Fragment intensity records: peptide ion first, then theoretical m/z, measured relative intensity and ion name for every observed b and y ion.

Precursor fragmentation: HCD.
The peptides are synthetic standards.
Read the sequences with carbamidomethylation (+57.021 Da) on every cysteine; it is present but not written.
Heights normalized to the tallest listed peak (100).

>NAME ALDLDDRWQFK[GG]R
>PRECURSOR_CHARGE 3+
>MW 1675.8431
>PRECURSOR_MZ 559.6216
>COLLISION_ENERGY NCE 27
175.119; 1 <y1>
185.128; 8 <b2>
300.155; 5 <b3>
517.786; 3 <y6^2>
564.325; 1 <y3>
575.299; 7 <y7^2>
632.813; 13 <y8^2>
689.355; 17 <y9^2>
746.868; 100 <y10^2>
803.410; 6 <y11^2>

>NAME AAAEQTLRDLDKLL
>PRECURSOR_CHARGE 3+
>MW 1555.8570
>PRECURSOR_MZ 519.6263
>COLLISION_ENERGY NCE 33
132.102; 6 <y1>
143.081; 100 <b2>
214.119; 14 <b3>
245.186; 25 <y2>
343.161; 3 <b4>
373.281; 12 <y3>
436.764; 3 <y7^2>
488.308; 4 <y4>
493.306; 4 <y8^2>
543.830; 12 <y9^2>
601.392; 2 <y5>
607.859; 28 <y10^2>
672.380; 32 <y11^2>
707.899; 60 <y12^2>
713.388; 2 <b13^2>
716.419; 1 <y6>
743.417; 16 <y13^2>
872.520; 2 <y7>
985.604; 1 <y8>
1086.652; 4 <y9>
1214.710; 2 <y10>

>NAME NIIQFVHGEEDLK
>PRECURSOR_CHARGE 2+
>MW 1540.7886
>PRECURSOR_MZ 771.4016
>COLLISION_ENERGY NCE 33
147.113; 29 <y1>
228.134; 100 <b2>
260.197; 48 <y2>
341.218; 30 <b3>
375.224; 8 <y3>
414.198; 3 <y7^2>
469.277; 9 <b4>
504.266; 9 <y4>
537.267; 6 <y9^2>
601.296; 5 <y10^2>
616.345; 10 <b5>
633.309; 5 <y5>
657.838; 23 <y11^2>
690.330; 42 <y6>
714.380; 5 <y12^2>
715.414; 5 <b6>
827.389; 62 <y7>
852.473; 7 <b7>
909.494; 2 <b8>
926.458; 28 <y8>
1073.526; 45 <y9>
1167.579; 4 <b10>
1201.585; 28 <y10>
1282.606; 22 <b11>
1314.669; 34 <y11>
1395.690; 4 <b12>

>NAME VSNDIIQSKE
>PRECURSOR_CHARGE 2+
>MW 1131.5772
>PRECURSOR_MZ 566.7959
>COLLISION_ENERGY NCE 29
148.060; 19 <y1>
187.108; 72 <b2>
276.155; 26 <y2>
363.187; 64 <y3>
416.178; 47 <b4>
491.246; 54 <y4>
529.262; 28 <b5>
604.330; 100 <y5>
642.346; 7 <b6>
717.414; 39 <y6>
832.441; 48 <y7>
946.484; 88 <y8>
1033.516; 100 <y9>

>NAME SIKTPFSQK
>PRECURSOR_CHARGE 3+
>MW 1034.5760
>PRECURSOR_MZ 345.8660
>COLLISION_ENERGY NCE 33
147.113; 100 <y1>
201.123; 31 <b2>
275.171; 13 <y2>
303.666; 6 <y5^2>
329.218; 11 <b3>
362.203; 83 <y3>
430.266; 48 <b4>
509.272; 24 <y4>
527.319; 6 <b5>
606.325; 42 <y5>
707.372; 9 <y6>
835.467; 3 <y7>

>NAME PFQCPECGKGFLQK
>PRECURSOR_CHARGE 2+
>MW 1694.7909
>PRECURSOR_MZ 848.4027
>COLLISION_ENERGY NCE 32
147.113; 7 <y1>
245.128; 45 <b2>
275.171; 11 <y2>
373.187; 58 <b3>
388.255; 10 <y3>
533.218; 30 <b4>
535.324; 5 <y4>
582.298; 12 <y10^2>
592.345; 18 <y5>
630.270; 4 <b5>
662.313; 14 <y11^2>
720.440; 5 <y6>
726.342; 9 <y12^2>
759.313; 7 <b6>
775.350; 4 <b13^2>
777.462; 14 <y7>
799.876; 14 <y13^2>
919.344; 4 <b7>
937.492; 14 <y8>
1066.535; 8 <y9>
1104.460; 3 <b9>
1161.482; 3 <b10>
1163.588; 100 <y10>
1308.550; 6 <b11>
1323.618; 41 <y11>
1421.634; 6 <b12>
1451.677; 5 <y12>
1549.693; 2 <b13>
1598.745; 3 <y13>